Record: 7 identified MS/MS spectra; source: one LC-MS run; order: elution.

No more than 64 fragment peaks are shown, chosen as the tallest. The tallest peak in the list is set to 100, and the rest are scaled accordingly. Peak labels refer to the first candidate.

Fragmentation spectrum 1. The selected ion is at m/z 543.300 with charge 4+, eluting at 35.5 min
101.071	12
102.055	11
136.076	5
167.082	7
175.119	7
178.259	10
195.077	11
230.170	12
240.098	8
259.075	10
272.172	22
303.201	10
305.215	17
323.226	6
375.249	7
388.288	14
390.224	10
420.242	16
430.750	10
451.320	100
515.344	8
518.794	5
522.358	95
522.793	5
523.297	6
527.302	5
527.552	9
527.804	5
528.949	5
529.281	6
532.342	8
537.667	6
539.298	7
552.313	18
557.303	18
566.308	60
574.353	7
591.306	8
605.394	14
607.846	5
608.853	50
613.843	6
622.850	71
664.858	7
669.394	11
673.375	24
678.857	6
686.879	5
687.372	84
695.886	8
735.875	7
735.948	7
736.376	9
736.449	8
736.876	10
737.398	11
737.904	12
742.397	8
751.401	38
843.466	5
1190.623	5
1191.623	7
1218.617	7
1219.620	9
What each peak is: y1 (451.320) | y2 (522.358) | y3 (669.394) | y11+++ (527.302) | b1 (420.242) | b3 (591.306) | b5++ (430.750) | b7++ (522.793) | b8++ (566.308) | b9++ (622.850) | b10++ (687.372) | b11++ (751.401) | y3-CH4SO (605.394) | b5-NH3 (843.466) | b8-H2O++ (557.303) | b9-H2O++ (613.843) | b10-NH3++ (678.857) | b11-H2O++ (742.397) | immonium Q (101.071) | immonium E (102.055) | whole tag (305.215) | b7++ isotope (523.297)
Sequence: [+304.2071]-DNGIRPSSLEQM[+15.9949]AK[+304.2071] (prob. 99%)
Modified residues: a TMTpro tag on the N-terminus, oxidation on M12 and a TMTpro tag on K14 | Backbone bonds with an ion: 10 of 13 | Neutral mass: 2169.171 Da

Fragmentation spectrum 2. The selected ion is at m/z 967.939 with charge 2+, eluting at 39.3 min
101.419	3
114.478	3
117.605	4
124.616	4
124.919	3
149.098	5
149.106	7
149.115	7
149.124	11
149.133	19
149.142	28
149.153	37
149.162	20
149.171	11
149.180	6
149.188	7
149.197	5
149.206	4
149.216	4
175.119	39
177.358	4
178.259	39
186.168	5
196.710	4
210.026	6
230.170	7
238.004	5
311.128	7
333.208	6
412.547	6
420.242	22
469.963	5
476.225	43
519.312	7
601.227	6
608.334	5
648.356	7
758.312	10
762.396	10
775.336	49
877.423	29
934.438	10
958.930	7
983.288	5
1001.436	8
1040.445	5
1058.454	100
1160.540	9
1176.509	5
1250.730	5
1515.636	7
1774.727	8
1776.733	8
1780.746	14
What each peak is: y1 (175.119) | y3 (476.225) | y6 (775.336) | y8 (1001.436) | y9 (1058.454) | y13 (1515.636) | b1 (420.242) | b2 (519.312) | b3 (648.356) | b4 (762.396) | b5 (877.423) | b6 (934.438) | b8 (1160.540) | y9-H2O (1040.445) | precursor-H2O++ (958.930) | int(PSDWD) (601.227)
Sequence: [+304.2071]-DVENDGPEPSDWDR (prob. 99%)
Modified residues: a TMTpro tag on the N-terminus | Backbone bonds with an ion: 9 of 13 | Neutral mass: 1933.863 Da

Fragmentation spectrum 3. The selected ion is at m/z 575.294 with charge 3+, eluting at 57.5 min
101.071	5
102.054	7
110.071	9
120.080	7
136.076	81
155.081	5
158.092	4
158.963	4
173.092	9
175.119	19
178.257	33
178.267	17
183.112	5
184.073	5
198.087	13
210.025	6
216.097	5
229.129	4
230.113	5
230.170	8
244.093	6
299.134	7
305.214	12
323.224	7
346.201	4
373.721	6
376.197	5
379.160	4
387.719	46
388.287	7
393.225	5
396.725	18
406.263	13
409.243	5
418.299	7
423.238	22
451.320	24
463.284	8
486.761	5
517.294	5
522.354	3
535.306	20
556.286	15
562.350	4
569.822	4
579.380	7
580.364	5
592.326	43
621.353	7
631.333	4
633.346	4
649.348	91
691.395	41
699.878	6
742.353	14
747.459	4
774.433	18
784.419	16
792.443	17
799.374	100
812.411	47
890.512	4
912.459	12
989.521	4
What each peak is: y1 (175.119) | y3 (393.225) | y4 (556.286) | y6 (742.353) | y7 (799.374) | y8 (912.459) | b1 (406.263) | b2 (535.306) | b3 (649.348) | b4 (812.411) | y1-NH3 (158.092) | y2-NH3 (229.129) | y3-NH3 (376.197) | b2-H2O (517.294) | b3-H2O (631.333) | a3 (621.353) | a4 (784.419) | int(EN-CO) (216.097) | int(EN) (244.093) | immonium E (102.054) | immonium F (120.080) | immonium Y (136.076) | whole tag (305.214)
Sequence: [+304.2071]-TENYLGGEYFAR (prob. 99%)
Modified residues: a TMTpro tag on the N-terminus | Backbone bonds with an ion: 9 of 11 | Neutral mass: 1722.860 Da

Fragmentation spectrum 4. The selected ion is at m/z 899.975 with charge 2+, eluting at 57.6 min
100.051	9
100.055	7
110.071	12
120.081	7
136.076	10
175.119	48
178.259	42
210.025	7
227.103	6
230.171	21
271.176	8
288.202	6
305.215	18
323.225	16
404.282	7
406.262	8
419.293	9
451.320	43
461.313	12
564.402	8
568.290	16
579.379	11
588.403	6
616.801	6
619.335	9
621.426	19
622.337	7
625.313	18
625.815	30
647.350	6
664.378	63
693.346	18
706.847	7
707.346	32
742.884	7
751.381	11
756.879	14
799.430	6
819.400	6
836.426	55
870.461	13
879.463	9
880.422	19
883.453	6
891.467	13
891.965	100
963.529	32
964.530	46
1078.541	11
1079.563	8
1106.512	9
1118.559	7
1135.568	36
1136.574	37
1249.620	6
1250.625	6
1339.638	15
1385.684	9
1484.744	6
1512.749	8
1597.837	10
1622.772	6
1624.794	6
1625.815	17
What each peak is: y1 (175.119) | y2 (288.202) | y5 (664.378) | y8 (963.529) | y9 (1078.541) | b1 (461.313) | b4 (836.426) | b7 (1135.568) | b7++ (568.290) | b8 (1249.620) | b8++ (625.313) | b9++ (706.847) | y2-NH3 (271.176) | y5-NH3 (647.350) | b4-NH3 (819.400) | b7-NH3 (1118.559) | b8-NH3++ (616.801) | precursor-NH3++ (891.467) | immonium Y (136.076) | whole tag (305.215) | b7 isotope (1136.574) | b8 isotope (1250.625)
Sequence: [+304.2071]-RMEDALDNYVIR (prob. 99%)
Modified residues: a TMTpro tag on the N-terminus | Backbone bonds with an ion: 8 of 11 | Neutral mass: 1797.935 Da

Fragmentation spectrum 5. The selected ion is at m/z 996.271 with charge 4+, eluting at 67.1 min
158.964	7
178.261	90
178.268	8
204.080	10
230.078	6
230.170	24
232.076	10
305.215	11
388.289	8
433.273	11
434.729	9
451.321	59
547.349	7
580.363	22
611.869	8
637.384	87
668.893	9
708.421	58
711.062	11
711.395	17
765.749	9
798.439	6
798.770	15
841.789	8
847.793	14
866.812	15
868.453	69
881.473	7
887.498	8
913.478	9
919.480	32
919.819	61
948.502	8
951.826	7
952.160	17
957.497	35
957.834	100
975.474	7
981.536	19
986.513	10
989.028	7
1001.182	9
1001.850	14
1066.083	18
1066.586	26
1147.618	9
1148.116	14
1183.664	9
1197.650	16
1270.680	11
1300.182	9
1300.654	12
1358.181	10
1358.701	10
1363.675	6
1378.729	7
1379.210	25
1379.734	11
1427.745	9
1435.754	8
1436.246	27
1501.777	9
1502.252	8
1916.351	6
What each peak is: y1 (451.321) | y2 (580.363) | y3 (637.384) | y4 (708.421) | y5 (868.453) | y5++ (434.729) | y6 (981.536) | b1 (433.273) | b4++ (547.349) | b5++ (611.869) | b6++ (668.893) | b13++ (1066.083) | b13+++ (711.062) | b14++ (1147.618) | b15+++ (798.439) | b16++ (1270.680) | b18++ (1378.729) | b18+++ (919.480) | b19++ (1435.754) | b19+++ (957.497) | b20+++ (1001.182) | int(C[+57.0215]A-CO) (204.080) | int(DN) (230.078) | int(C[+57.0215]A) (232.076) | whole tag (305.215) | b13+++ isotope (711.395) | b15+++ isotope (798.770) | b18+++ isotope (919.819) | b19+++ isotope (957.834) | b13++ isotope (1066.586) | b14++ isotope (1148.116) | b19++ isotope (1436.246)
Sequence: [+304.2071]-QVK[+304.2071]EENPTVRPEDYVFTDNMIC[+57.0215]AGEK[+304.2071] (prob. 99%)
Modified residues: a TMTpro tag on the N-terminus, a TMTpro tag on K3, carbamidomethylation on C22 and a TMTpro tag on K26 | Backbone bonds with an ion: 16 of 25 | Neutral mass: 3981.055 Da

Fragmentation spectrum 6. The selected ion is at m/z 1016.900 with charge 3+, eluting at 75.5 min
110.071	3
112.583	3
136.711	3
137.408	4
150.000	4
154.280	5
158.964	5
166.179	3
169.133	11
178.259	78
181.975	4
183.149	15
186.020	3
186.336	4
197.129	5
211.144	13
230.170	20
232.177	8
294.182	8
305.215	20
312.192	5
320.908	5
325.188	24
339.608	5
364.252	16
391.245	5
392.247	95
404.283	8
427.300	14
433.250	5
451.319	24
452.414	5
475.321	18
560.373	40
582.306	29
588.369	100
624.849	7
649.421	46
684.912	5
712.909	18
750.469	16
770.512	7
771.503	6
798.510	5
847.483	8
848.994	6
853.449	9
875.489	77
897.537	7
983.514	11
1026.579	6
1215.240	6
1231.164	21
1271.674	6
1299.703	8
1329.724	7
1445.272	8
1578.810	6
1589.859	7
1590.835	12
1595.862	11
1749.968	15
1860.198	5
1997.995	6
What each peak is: y1 (451.319) | y3 (649.421) | y4 (750.469) | y5 (897.537) | y6 (1026.579) | y9++ (712.909) | y12 (1749.968) | y12++ (875.489) | y19++ (1231.164) | b1 (392.247) | b3 (588.369) | b5 (798.510) | b10 (1299.703) | a1 (364.252) | a3 (560.373) | a5 (770.512) | int(PV-CO) (169.133) | int(PI-CO) (183.149) | int(PV) (197.129) | int(PI) (211.144) | int(PVP) (294.182) | int(PIT) (312.192) | whole tag (305.215)
Sequence: [+304.2071]-SPVPITTPSDPIDREIEFTPTK[+304.2071] (prob. 90%)
Modified residues: a TMTpro tag on the N-terminus and a TMTpro tag on K22 | Backbone bonds with an ion: 10 of 21 | Neutral mass: 3047.678 Da

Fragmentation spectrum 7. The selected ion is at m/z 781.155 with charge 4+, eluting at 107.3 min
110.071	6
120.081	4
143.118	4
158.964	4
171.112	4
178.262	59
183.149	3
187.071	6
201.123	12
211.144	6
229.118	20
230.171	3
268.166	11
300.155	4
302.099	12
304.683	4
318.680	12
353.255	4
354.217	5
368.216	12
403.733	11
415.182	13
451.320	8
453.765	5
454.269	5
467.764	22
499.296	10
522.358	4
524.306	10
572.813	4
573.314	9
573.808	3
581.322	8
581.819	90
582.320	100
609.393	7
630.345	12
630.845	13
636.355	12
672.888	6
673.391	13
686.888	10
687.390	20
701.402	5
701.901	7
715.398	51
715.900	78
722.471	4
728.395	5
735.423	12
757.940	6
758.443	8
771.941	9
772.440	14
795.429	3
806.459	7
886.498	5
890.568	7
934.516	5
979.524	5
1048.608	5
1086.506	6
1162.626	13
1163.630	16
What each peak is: y1 (451.320) | y2 (522.358) | y3 (609.393) | y4 (722.471) | y6 (890.568) | b2 (581.322) | b3 (728.395) | b6 (1086.506) | y14-H2O++ (886.498) | immonium F (120.081)
Sequence: [+304.2071]-EFFQDDVFPDTAVTWEPALSAK[+304.2071] (prob. 90%)
Modified residues: a TMTpro tag on the N-terminus and a TMTpro tag on K22 | Backbone bonds with an ion: 8 of 21 | Neutral mass: 3120.591 Da

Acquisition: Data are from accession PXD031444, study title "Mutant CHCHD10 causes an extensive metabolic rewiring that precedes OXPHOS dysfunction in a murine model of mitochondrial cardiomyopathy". The sample is from Mus musculus. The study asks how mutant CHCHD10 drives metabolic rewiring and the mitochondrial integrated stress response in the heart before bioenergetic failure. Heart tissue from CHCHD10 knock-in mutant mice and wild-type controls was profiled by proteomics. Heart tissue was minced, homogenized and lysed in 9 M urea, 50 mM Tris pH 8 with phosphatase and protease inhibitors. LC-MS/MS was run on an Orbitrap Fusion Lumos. Experimental condition: material: heart. For digestion, trypsin was used. Data were collected with HCD fragmentation on Orbitrap Fusion Lumos.